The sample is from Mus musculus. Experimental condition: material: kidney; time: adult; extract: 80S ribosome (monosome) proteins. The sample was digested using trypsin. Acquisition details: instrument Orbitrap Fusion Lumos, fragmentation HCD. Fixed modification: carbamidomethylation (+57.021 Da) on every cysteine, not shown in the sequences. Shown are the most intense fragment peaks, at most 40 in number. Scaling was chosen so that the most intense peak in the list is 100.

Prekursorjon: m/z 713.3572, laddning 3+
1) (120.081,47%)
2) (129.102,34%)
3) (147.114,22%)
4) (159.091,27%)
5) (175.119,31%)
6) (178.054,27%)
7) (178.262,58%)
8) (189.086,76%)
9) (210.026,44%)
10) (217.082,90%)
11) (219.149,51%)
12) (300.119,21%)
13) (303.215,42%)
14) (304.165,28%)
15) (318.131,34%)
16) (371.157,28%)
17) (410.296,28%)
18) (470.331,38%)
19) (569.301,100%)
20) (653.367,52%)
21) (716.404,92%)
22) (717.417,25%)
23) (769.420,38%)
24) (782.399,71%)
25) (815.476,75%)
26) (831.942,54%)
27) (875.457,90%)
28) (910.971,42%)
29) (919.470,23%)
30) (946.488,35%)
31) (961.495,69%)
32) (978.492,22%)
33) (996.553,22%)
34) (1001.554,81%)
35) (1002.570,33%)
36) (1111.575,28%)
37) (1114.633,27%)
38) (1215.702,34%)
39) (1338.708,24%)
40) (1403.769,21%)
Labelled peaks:
| m/z | ion |
|---|---|
| 716.404 | y6 |
| 217.082 | b2 |
| 875.457 | y15^2 |
| 1001.554 | y8 |
| 189.086 | a2 |
| 815.476 | y7 |
| 782.399 | y13^2 |
| 961.495 | y17^2 |
| 831.942 | y14^2 |
| 910.971 | y16^2 |
| 303.215 | y2 |
| 318.131 | b3 |
| 1215.702 | y10 |
| 175.119 | y1 |
| 371.157 | b4-H2O |
| 159.091 | immonium W |
| 1114.633 | y9 |
| 300.119 | b3-H2O |
| 1403.769 | y12 |
Interpretation: SETASVCSTTLWVGQLDKR 99%
Formula: C90H148N26O32S
Cleavages seen: 13 of 18
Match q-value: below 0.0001
Species: Mus musculus